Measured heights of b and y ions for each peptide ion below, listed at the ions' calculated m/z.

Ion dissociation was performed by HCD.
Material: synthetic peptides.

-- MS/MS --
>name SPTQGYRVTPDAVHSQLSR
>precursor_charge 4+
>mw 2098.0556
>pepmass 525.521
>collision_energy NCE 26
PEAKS
    185.092/20% [b2]
    286.140/4% [b3]
    364.196/19% [y6^2]
    370.528/4% [y10^3]
    375.235/2% [y3]
    414.198/4% [b4]
    449.249/11% [y8^2]
    495.754/6% [b9^2]
    503.294/4% [y4]
    543.622/4% [y14^3]
    544.280/2% [b10^2]
    555.289/22% [y10^2]
    562.629/44% [y15^3]
    590.326/20% [y5]
    601.794/4% [b11^2]
    605.315/46% [y16^3]
    605.812/2% [y11^2]
    613.311/2% [b17^3]
    637.312/6% [b12^2]
    638.998/100% [y17^3]
    642.322/6% [b18^3]
    671.348/17% [y18^3]
    686.846/4% [b13^2]
    727.385/9% [y6]

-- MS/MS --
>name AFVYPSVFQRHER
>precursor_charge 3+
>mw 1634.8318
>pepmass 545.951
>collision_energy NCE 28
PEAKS
    175.119/3% [y1]
    219.113/32% [b2]
    318.181/14% [b3]
    529.778/2% [y8^2]
    578.297/85% [b5]
    659.836/85% [y10^2]
    709.370/100% [y11^2]
    782.905/3% [y12^2]

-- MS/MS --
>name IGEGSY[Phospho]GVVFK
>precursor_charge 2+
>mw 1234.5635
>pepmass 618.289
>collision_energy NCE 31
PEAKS
    147.113/22% [y1]
    171.113/40% [b2]
    294.181/54% [y2]
    300.155/12% [b3]
    357.177/2% [b4]
    393.250/34% [y3]
    440.204/14% [y7^2]
    468.715/35% [y8^2]
    492.318/5% [y4]
    533.236/7% [y9^2]
    549.340/19% [y5]
    561.747/12% [y10^2]
    792.369/20% [y6]
    843.328/6% [b8]
    879.401/24% [y7]
    936.423/96% [y8]
    942.397/4% [b9]
    1065.465/10% [y9]
    1122.487/100% [y10]